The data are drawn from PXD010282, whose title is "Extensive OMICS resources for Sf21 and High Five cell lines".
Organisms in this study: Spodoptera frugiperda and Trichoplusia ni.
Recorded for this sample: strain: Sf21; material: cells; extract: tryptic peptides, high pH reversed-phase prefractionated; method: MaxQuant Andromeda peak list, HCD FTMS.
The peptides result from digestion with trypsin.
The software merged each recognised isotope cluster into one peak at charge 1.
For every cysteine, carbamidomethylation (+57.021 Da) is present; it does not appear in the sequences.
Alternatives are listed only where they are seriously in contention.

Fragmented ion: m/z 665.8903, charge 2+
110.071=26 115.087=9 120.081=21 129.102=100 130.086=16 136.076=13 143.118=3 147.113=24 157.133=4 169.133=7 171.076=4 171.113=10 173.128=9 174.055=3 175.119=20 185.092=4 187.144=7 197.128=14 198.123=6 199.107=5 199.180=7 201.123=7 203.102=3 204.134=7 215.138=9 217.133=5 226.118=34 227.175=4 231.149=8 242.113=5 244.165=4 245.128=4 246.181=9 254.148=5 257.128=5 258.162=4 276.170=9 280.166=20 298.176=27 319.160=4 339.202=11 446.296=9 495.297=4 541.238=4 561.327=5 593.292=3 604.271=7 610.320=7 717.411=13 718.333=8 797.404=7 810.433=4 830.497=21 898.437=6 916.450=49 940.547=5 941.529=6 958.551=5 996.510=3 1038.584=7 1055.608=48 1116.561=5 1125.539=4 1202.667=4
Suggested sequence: KFPQLGVDSLVK 99%
PTMs: none; Chemical formula: C62H103N15O17; Calculated monoisotopic mass: 1329.7656 Da; Mass error: +0.3 ppm; Cleavages seen: 9 of 11; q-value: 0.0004; Neutral mass: 1329.766 Da; Order not fixed by the main ion series: G6-V7, S9-L10
Peak identities:
* 120.081 = imm. F
* 129.102 = y1-H2O
* 130.086 = y1-NH3
* 147.113 = y1
* 246.181 = y2
* 258.162 = b2-H2O
* 276.170 = b2
* 339.202 = internal PQL
* 446.296 = y4
* 561.327 = y5
* 610.320 = internal PQLGVD
* 717.411 = y7
* 830.497 = y8
* 940.547 = y9-H2O
* 941.529 = y9-NH3
* 958.551 = y9
* 1038.584 = y10-NH3
* 1055.608 = y10
* 1202.667 = y11